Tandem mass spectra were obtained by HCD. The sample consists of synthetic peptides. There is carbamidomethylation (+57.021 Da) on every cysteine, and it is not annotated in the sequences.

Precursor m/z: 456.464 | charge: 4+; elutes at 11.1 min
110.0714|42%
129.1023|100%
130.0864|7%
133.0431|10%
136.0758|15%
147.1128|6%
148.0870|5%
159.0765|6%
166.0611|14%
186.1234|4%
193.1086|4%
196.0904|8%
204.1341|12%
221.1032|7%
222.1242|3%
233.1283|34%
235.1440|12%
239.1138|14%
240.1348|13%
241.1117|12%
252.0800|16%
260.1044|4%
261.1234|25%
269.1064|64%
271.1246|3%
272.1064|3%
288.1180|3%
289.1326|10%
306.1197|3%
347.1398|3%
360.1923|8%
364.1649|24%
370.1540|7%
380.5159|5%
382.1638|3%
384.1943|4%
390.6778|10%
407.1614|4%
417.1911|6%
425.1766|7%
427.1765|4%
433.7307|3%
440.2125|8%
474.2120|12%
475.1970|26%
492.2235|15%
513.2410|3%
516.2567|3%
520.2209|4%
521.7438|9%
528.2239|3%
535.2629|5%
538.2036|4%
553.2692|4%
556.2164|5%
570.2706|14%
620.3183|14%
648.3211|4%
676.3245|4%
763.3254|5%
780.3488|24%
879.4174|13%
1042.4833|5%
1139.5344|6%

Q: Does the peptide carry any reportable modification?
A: No, nothing to report.

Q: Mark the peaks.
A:
m/z 147.11: y1 +K
m/z 204.13: y2 +G
m/z 364.16: y3 +C
m/z 492.22: y4 +Q
m/z 620.32: y5 +K
m/z 780.35: y6 +C
m/z 390.68: y6^2
m/z 879.42: y7 +V
m/z 440.21: y7^2
m/z 1042.48: y8 +Y
m/z 521.74: y8^2
m/z 1139.53: y9 +P
m/z 570.27: y9^2
m/z 380.52: y9^3
m/z 269.11: b2 +MH
m/z 370.15: b3 +T
m/z 427.18: b4 +G
m/z 556.22: b5 +E
m/z 261.12: b7^3 +KP
m/z 129.10: y1-18
m/z 130.09: y1-17
m/z 186.12: y2-18
m/z 347.14: y3-17
m/z 474.21: y4-18
m/z 475.20: y4-17
m/z 763.33: y6-17
m/z 382.16: y6-17^2
m/z 538.20: b5-18
m/z 241.11: a2
m/z 528.22: a5
m/z 159.08: int TG
m/z 221.10: int HT-18
m/z 239.11: int HT
m/z 260.10: int VC
m/z 288.12: int TGE
m/z 289.13: int CK
m/z 360.19: int PYV
m/z 417.19: int CKQ
m/z 425.18: int HTGE
m/z 516.26: int VCKQ
m/z 520.22: int PYVC
m/z 648.32: int PYVCK
m/z 110.07: Imm-H
m/z 133.04: Imm-C(cam)
m/z 136.08: Imm-Y

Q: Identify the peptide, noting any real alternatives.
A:
- MHTGEKPYVCKQCGK (99%)